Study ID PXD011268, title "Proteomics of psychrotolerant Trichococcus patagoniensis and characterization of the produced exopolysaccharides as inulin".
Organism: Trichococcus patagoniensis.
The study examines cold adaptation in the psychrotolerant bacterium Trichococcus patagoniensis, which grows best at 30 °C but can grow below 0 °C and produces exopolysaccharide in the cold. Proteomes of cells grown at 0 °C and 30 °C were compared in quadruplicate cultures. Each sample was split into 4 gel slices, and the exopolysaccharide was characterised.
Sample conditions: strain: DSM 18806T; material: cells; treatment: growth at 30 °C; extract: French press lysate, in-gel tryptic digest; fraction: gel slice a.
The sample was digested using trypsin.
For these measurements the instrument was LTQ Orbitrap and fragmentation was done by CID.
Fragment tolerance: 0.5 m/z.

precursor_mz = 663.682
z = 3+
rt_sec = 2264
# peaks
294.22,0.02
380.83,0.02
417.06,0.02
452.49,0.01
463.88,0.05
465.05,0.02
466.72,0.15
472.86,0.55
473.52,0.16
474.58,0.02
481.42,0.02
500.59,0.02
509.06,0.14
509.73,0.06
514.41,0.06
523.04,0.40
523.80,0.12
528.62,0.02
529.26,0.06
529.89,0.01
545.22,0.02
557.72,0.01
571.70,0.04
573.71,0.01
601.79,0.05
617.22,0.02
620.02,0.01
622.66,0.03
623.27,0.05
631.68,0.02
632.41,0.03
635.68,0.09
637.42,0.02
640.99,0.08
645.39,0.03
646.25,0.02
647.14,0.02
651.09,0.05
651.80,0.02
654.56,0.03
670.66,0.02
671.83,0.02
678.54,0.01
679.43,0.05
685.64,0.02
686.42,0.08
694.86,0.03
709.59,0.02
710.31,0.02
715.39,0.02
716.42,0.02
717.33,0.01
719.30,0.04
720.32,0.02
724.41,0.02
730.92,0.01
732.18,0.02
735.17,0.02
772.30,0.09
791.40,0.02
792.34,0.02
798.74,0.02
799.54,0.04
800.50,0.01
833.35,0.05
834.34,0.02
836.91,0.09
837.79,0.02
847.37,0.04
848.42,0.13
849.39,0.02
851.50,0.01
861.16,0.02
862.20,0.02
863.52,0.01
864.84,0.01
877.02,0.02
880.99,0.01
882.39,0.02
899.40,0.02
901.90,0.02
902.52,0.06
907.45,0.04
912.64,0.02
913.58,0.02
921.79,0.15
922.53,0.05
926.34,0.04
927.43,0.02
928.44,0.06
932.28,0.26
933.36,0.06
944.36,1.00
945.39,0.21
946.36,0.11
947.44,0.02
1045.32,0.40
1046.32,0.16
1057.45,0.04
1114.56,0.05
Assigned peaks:
- y8, 944.36
- y8^2, 472.86
- b9, 1045.32
- b9^2, 523.04
- b8, 932.28
- b9 isotope, 1046.32
- b16^2, 921.79
- b8^2, 466.72
- b15^2, 848.42
- b11^2, 635.68
- y9^2, 529.26
- b8 isotope, 933.36
- b12^2, 679.43
- y7, 847.37
- b10^2, 571.70
- y9, 1057.45
- y6, 719.30
- y5, 632.41
- y2, 294.22
Sequence: VHQGEFYALPQSPQLFK - confident
Modifications: none
Formula: C94H137N23O25
Bond coverage: 7 of 16
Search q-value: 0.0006
From protein: Aspartate--tRNA ligase (aspS, A0A2T5IKC0)
Location: 187-203
Protein's organism: Trichococcus patagoniensis